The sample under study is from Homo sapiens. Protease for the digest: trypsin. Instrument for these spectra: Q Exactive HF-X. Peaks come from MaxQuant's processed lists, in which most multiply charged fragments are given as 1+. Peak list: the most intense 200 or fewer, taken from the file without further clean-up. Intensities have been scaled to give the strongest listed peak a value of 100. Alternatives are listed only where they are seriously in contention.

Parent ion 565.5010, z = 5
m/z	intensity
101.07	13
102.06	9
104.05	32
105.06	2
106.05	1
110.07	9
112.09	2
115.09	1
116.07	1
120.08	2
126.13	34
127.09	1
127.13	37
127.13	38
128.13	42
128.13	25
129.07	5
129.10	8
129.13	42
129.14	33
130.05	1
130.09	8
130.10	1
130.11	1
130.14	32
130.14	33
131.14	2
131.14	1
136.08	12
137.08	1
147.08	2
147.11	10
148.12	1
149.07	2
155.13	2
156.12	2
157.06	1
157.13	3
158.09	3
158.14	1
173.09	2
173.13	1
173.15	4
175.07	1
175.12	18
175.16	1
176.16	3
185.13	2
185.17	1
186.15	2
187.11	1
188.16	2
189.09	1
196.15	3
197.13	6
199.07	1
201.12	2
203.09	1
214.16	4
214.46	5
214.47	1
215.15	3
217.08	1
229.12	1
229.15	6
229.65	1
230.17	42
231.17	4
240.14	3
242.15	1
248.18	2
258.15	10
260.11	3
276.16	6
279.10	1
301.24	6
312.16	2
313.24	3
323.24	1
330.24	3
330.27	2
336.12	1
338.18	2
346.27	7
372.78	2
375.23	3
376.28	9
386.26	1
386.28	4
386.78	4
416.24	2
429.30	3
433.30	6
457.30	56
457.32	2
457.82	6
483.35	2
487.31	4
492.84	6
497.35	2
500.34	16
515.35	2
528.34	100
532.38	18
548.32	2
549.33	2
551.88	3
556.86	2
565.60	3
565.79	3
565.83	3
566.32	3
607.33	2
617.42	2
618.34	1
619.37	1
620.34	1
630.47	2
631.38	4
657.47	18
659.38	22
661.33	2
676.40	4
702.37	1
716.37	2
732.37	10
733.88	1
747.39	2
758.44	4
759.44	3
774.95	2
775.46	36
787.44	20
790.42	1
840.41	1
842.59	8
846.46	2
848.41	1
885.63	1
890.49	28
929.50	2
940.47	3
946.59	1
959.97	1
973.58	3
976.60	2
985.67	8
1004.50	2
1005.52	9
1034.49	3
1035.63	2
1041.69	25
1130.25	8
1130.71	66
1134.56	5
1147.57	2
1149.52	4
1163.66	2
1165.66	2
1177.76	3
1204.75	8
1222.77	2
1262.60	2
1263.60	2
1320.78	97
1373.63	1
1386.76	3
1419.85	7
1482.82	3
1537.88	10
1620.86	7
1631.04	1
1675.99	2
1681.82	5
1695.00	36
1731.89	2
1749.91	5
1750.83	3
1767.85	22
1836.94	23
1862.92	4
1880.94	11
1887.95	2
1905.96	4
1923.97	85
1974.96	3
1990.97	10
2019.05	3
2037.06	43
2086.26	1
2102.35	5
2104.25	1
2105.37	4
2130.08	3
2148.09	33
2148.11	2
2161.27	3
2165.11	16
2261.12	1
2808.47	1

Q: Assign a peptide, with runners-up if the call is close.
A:
  [TMT6plex]-VQAMQISSEK[TMT6plex]EEDDNEK[TMT6plex]R (0.99)

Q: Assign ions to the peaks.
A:
m/z 101.07: immonium Q
m/z 102.06: immonium E
m/z 104.05: immonium M
m/z 105.06: immonium M 13C
m/z 112.09: immonium R-17
m/z 126.13: reporter
m/z 127.13: reporter
m/z 127.13: reporter
m/z 128.13: reporter
m/z 128.13: reporter
m/z 129.13: reporter
m/z 129.14: reporter
m/z 130.14: reporter
m/z 130.14: reporter
m/z 131.14: reporter
m/z 131.14: reporter
m/z 147.08: internal SS-28
m/z 157.06: internal SS-18
m/z 158.09: y1-17
m/z 173.13: internal IS-28
m/z 175.07: internal SS
m/z 175.12: y1
m/z 189.09: internal SE-28
m/z 199.07: internal SE-18
m/z 201.12: internal IS
m/z 203.09: internal AM
m/z 214.16: internal QI-28
m/z 217.08: internal SE
m/z 230.17: intact tag
m/z 231.17: intact tag 13C
m/z 242.15: internal QI
m/z 260.11: internal MQ
m/z 301.24: a1
m/z 429.30: a2
m/z 457.30: b2
m/z 487.31: internal EK[TMT6plex]
m/z 500.34: a3
m/z 515.35: y2-17
m/z 528.34: b3
m/z 532.38: y2
m/z 631.38: a4
m/z 659.38: b4
m/z 758.44: y4-17
m/z 759.44: a5
m/z 775.46: y4
m/z 787.44: b5
m/z 890.49: y5
m/z 1005.52: y6
m/z 1134.56: y7
m/z 1263.60: y8
m/z 1620.86: y9
m/z 1731.89: y10-18
m/z 1749.91: y10
m/z 1836.94: y11
m/z 1905.96: y12-18
m/z 1923.97: y12
m/z 2019.05: y13-18
m/z 2037.06: y13
m/z 2148.09: y14-17
m/z 2165.11: y14

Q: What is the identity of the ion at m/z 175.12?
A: The peak at m/z 175.12 is assigned to y1, which represents the last residue (R), charge 1+.

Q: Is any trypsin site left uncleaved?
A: The sequence shows 2: after K10 and K17.